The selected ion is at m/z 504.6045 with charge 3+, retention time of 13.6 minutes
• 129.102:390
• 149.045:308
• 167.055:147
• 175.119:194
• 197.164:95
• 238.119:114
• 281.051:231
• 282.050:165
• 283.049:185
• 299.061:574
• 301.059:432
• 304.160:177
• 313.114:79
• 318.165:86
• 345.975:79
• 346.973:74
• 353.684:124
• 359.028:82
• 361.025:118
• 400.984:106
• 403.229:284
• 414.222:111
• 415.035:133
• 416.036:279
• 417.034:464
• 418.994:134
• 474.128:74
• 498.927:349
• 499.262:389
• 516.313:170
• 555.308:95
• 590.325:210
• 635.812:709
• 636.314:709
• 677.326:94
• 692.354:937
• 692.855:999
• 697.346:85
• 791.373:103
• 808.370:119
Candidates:
1. KLC(cm)ERPLASSPPR 90%
Chemical formula: C64H110N20O20S; Monoisotopic mass: 1510.7926 Da; Matched intensity: 43%; Bond coverage: 4 of 12; Organism: Homo sapiens; Order taken from the database: E4-P12
Interpreted peaks:
y1	175.119
precursor-NH3^3	498.927
precursor-NH3^3 iso1	499.262
y10^2	555.308
y11^2	635.812
y11^2 iso1	636.314
y12^2	692.354
y12^2 iso1	692.855

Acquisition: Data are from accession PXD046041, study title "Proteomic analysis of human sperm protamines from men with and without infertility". Taxonomy: Homo sapiens. The sample: material: sperm; extract: acid-extracted protamines, gel bands of protamine 1 and 2. Protein cleavage by trypsin. Instrument of acquisition: Orbitrap Fusion Lumos.